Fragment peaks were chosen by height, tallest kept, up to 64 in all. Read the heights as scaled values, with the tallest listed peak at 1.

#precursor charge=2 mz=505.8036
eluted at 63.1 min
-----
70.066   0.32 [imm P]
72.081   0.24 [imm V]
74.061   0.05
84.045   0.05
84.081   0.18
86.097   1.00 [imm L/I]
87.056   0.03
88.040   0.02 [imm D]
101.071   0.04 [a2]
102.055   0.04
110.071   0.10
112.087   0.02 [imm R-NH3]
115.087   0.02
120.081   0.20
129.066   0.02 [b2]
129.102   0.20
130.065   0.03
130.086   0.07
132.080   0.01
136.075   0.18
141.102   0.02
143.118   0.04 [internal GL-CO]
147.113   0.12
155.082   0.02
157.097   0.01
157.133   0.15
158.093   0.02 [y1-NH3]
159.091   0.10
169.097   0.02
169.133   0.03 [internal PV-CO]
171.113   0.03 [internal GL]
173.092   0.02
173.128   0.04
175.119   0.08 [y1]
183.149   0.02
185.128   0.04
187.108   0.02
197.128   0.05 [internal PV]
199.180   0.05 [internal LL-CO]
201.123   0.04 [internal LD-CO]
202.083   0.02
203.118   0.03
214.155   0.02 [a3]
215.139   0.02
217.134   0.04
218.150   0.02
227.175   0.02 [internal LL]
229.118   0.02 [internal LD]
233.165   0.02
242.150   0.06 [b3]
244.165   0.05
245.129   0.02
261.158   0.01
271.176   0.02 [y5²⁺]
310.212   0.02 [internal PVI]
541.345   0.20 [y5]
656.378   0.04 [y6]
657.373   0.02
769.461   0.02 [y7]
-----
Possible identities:
  AGLLDPVIGR (0.98)
Modifications: none
Elemental formula: C45H79N13O13
Monoisotopic mass: 1009.5920 Da
Backbone bonds with an ion: 5 of 9
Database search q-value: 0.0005
Protein: Clp R domain-containing protein (PANT1444_LOCUS13541, A0A7S0HT39)
Protein positions: 240-249
Species: Phaeocystis antarctica
Residues whose order the peaks leave open: A1-G2, P6-G9

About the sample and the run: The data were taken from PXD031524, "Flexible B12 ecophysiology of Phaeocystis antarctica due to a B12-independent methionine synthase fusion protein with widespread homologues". The sample was sourced from Phaeocystis antarctica. Proteolysis: trypsin. The instrument in this experiment was Q Exactive.